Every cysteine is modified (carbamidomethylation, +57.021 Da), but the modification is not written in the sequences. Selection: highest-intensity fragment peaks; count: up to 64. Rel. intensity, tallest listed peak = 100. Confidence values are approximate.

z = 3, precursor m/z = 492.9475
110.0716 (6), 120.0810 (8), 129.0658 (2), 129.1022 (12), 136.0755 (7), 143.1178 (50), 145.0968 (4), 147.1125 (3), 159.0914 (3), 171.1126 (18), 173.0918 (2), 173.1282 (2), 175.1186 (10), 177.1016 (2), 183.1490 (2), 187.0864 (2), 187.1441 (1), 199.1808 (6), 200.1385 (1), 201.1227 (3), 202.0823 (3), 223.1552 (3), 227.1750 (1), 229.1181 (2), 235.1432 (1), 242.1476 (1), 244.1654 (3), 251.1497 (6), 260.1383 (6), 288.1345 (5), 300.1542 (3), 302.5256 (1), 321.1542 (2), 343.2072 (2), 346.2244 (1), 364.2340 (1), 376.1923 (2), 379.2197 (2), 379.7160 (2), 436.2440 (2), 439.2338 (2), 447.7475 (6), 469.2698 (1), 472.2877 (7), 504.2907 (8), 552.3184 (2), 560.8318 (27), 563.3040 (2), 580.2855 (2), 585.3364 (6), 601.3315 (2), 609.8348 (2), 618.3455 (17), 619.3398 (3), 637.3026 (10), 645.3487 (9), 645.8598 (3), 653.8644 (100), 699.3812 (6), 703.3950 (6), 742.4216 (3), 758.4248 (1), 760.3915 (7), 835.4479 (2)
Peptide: AVADLLHREPTVR
Confidence: high
Modified residues: none
Calculated mass: 1475.8209 Da
Precursor mass error: -0.1 ppm
Residues the ladder does not order: P10-V12
Peak identities:
110.0716 6 imm(H)
120.0810 8 ?
129.0658 2 ?
129.1022 12 ?
136.0755 7 ?
143.1178 50 a2
145.0968 4 ?
147.1125 3 ?
159.0914 3 ?
171.1126 18 b2
173.0918 2 ?
173.1282 2 int(TV-28)
175.1186 10 y1
177.1016 2 ?
183.1490 2 ?
187.0864 2 ?
187.1441 1 ?
199.1808 6 int(LL-28)
200.1385 1 ?
201.1227 3 int(TV)
202.0823 3 ?
223.1552 3 int(LH-28)
227.1750 1 int(LL)
229.1181 2 int(DL)
235.1432 1 ?
242.1476 1 b3
244.1654 3 ?
251.1497 6 int(LH)
260.1383 6 ?
288.1345 5 ?
300.1542 3 int(ADL)
302.5256 1 ?
321.1542 2 ?
343.2072 2 ?
346.2244 1 ?
364.2340 1 int(LLH)
376.1923 2 ?
379.2197 2 y6^2
379.7160 2 ?
436.2440 2 y11^3
439.2338 2 y7-17^2
447.7475 6 y7^2
469.2698 1 y12^3
472.2877 7 y4
504.2907 8 y8^2
552.3184 2 y9-17^2
560.8318 27 y9^2
563.3040 2 ?
580.2855 2 ?
585.3364 6 ?
601.3315 2 y5
609.8348 2 y10-17^2
618.3455 17 y10^2
619.3398 3 ?
637.3026 10 ?
645.3487 9 y11-17^2
645.8598 3 ?
653.8644 100 y11^2
699.3812 6 ?
703.3950 6 y12^2
742.4216 3 ?
758.4248 1 ?
760.3915 7 ?
835.4479 2 ?

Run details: The sample was taken from Frankia alni. Conditions of this sample: strain: ACN14a. Protease: trypsin. What were the spectra measured on? Q Exactive HF.